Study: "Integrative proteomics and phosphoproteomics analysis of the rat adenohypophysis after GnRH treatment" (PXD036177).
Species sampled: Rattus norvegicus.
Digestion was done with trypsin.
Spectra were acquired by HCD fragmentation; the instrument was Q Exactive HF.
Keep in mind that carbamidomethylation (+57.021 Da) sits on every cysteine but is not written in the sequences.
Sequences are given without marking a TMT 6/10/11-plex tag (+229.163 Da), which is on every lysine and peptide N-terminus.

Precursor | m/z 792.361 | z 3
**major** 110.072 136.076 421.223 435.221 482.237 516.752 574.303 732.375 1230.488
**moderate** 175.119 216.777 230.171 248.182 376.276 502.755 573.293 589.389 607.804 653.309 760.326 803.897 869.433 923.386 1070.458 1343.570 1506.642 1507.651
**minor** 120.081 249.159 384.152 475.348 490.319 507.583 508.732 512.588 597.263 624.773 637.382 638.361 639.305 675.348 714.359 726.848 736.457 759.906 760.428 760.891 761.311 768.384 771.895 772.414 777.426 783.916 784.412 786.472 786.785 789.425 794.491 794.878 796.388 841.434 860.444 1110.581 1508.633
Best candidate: TQDTGHYLCFYYDGSYR - 99%
Modifications: only the fixed ones
Formula: C104[13C]4H148N25[15N]O33S
Explained intensity: 66%
Bond coverage: 12 of 16
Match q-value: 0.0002
Organism: Rattus norvegicus
Precursor neutral mass: 2374.061 Da
Peak assignments: 110.072 immonium H; 120.081 immonium F; 136.076 immonium Y; 175.119 y1; 230.171 cleaved tag; 435.221 b6++; 482.237 y4; 516.752 b7++; 573.293 b8++; 574.303 b3; 597.263 y5; 653.309 b9++; 675.348 b4; 714.359 b5-H2O; 726.848 b10++; 732.375 b5; 760.326 y6; 841.434 a6; 869.433 b6; 923.386 y7; 1070.458 y8; 1230.488 y9; 1343.570 y10; 1506.642 y11; 1507.651 y11 isotope